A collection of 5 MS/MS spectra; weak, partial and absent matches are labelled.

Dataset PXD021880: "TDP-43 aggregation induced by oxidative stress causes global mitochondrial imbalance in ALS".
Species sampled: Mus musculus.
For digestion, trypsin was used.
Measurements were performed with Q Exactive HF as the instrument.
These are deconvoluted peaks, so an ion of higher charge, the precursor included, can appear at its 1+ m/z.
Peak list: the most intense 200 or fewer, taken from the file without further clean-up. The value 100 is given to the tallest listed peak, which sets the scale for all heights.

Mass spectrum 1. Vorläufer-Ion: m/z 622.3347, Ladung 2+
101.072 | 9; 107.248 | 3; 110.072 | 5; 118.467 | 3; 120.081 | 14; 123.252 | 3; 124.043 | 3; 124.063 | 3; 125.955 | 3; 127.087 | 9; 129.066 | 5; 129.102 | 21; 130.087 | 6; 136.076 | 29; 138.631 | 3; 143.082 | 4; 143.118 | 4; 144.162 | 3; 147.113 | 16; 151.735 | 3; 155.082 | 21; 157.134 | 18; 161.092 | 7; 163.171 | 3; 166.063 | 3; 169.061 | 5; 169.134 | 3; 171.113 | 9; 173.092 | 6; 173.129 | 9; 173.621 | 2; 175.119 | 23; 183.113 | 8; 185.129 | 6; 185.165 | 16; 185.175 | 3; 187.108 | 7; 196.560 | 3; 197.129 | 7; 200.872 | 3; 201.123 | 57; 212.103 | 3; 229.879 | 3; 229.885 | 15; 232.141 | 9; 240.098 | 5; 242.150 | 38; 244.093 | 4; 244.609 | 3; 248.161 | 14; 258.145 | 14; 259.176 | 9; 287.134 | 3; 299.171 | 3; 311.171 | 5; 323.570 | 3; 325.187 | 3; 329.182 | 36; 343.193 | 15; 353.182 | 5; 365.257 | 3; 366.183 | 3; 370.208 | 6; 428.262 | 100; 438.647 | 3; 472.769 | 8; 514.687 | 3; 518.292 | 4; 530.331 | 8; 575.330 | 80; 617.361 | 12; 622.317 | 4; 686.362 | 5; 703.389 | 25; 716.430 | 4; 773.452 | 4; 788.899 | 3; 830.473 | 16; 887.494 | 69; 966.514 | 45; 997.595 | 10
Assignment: unknown
Observed mass: 1242.655 Da

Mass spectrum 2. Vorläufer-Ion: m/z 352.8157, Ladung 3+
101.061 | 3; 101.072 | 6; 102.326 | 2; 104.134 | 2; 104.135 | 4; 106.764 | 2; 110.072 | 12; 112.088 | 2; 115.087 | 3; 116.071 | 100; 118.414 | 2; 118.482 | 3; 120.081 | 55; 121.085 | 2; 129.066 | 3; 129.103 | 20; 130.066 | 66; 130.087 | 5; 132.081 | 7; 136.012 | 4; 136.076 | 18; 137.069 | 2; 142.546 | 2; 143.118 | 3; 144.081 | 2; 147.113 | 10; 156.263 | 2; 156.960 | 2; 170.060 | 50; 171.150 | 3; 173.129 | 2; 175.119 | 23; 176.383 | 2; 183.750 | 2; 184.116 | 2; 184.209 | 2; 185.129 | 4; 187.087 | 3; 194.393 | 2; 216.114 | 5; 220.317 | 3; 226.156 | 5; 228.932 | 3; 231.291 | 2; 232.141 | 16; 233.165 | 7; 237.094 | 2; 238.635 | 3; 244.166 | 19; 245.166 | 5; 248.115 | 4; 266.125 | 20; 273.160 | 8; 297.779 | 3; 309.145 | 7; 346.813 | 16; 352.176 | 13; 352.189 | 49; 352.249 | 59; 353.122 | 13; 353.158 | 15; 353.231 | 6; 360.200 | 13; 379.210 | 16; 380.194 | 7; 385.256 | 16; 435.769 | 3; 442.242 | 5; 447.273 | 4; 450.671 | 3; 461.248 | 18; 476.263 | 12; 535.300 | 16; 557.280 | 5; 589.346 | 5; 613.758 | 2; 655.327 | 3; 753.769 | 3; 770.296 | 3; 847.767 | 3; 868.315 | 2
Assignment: no confident match
Observed mass: 1055.425 Da

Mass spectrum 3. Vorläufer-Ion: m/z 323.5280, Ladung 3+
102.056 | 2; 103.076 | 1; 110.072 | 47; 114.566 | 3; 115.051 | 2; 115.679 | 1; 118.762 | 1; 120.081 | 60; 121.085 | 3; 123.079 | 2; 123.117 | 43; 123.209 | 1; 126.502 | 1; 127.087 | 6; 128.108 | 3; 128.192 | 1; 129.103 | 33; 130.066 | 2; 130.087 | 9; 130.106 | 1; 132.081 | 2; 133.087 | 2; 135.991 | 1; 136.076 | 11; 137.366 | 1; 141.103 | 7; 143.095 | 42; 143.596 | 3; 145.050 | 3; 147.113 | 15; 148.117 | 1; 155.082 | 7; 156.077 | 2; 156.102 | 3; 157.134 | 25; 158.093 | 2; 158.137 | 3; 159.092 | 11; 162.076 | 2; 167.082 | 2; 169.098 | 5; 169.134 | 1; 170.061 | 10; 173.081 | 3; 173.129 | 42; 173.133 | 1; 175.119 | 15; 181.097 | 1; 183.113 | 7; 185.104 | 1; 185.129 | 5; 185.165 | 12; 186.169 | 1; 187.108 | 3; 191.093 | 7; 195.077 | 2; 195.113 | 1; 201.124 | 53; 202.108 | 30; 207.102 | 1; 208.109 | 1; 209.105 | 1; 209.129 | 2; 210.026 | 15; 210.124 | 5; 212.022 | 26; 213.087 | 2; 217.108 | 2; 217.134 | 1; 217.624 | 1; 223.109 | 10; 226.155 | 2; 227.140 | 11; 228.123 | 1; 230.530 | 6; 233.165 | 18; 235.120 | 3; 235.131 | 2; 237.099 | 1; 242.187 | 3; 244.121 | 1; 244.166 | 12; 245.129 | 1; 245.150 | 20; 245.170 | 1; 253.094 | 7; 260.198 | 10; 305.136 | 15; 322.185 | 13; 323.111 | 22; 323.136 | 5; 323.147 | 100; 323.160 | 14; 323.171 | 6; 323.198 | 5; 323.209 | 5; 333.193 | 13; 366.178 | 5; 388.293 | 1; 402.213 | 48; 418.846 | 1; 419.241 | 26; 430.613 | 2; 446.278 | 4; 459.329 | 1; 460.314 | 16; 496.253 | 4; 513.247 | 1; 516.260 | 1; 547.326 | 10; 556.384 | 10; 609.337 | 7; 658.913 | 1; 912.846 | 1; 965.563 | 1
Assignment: no peptide assigned
Observed mass: 967.562 Da

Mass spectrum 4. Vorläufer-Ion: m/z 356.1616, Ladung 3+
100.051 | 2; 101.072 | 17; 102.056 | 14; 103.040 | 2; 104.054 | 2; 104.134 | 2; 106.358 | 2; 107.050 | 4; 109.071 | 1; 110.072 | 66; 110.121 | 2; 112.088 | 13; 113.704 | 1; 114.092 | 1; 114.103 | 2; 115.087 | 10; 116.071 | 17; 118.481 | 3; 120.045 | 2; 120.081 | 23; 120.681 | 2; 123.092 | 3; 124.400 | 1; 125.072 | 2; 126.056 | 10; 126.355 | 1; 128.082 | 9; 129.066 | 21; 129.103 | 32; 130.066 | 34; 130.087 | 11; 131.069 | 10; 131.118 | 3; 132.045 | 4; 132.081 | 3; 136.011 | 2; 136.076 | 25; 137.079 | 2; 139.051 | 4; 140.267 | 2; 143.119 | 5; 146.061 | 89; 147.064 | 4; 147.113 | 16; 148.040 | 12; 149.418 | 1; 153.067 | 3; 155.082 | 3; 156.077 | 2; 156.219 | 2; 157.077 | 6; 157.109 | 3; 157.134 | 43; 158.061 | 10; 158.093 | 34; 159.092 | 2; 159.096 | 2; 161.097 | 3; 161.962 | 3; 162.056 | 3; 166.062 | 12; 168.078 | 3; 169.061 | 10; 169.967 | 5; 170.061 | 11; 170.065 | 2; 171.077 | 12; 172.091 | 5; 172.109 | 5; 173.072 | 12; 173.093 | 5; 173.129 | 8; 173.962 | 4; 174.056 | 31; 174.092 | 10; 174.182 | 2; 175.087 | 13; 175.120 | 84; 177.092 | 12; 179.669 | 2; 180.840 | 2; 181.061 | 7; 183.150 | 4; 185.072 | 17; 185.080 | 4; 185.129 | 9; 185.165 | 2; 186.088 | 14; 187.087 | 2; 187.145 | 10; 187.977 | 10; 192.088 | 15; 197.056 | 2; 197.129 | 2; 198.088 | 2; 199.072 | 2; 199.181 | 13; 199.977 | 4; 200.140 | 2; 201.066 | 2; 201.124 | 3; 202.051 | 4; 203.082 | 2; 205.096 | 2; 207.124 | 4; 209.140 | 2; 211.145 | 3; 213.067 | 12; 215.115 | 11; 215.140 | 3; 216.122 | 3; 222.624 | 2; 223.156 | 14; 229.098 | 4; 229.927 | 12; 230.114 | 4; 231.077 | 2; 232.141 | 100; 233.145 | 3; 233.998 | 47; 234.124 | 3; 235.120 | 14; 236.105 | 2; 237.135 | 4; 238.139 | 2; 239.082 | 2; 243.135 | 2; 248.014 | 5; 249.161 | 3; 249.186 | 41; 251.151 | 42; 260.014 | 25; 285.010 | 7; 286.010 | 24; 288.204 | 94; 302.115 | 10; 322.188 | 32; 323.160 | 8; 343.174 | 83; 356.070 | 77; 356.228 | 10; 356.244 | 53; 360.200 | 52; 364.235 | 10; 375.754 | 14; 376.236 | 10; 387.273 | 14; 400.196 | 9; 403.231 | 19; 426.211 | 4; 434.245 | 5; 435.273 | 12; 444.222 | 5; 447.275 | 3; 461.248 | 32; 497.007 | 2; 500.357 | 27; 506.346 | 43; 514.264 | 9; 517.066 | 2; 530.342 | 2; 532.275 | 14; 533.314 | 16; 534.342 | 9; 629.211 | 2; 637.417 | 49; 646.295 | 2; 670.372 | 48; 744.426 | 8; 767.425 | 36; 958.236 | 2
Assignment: no peptide assigned
Observed mass: 1065.463 Da

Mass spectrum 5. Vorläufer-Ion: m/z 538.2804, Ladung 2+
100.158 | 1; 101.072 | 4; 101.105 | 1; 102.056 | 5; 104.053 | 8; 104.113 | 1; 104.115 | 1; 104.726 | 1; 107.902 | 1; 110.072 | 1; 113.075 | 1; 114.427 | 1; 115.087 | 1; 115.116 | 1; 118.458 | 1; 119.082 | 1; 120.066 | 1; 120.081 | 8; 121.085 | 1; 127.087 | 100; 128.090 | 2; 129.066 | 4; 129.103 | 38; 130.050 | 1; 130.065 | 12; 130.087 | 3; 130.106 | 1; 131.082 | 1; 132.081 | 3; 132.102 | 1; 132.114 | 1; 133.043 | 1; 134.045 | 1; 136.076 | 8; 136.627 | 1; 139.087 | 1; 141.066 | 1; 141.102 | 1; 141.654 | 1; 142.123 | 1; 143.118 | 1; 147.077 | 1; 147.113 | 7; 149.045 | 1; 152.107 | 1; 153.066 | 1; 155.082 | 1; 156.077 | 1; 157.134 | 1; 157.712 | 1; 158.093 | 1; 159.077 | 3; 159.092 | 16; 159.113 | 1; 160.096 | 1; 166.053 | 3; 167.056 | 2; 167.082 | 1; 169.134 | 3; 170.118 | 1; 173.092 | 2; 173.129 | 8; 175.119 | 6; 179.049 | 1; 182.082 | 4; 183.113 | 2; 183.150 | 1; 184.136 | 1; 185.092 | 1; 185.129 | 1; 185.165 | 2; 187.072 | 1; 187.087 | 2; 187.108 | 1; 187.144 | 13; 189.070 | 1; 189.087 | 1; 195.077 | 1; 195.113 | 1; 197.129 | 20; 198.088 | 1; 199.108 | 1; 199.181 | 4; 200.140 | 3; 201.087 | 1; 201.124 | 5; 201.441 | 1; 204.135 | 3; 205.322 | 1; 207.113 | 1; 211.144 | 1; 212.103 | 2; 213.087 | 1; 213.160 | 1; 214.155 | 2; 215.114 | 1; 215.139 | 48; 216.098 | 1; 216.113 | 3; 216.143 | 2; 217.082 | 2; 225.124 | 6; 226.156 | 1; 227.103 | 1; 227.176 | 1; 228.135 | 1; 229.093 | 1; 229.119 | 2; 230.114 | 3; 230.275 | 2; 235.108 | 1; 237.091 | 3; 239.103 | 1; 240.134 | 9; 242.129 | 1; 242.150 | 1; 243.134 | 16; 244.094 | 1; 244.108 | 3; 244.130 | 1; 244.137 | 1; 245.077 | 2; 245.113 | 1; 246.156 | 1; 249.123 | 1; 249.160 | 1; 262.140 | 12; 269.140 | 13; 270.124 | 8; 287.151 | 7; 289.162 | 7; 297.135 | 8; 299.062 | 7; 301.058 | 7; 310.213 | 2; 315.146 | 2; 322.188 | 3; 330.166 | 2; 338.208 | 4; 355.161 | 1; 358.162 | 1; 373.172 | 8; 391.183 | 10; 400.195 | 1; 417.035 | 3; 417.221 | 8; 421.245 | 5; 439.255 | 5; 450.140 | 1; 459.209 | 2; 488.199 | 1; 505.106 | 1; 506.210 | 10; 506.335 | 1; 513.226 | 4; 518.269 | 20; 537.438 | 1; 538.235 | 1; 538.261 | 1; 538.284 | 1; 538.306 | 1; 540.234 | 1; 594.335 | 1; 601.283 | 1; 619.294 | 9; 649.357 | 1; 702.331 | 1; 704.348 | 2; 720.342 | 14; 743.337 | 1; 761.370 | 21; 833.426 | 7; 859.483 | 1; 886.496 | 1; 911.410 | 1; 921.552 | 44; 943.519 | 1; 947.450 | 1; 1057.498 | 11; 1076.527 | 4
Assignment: unassigned
Observed mass: 1074.546 Da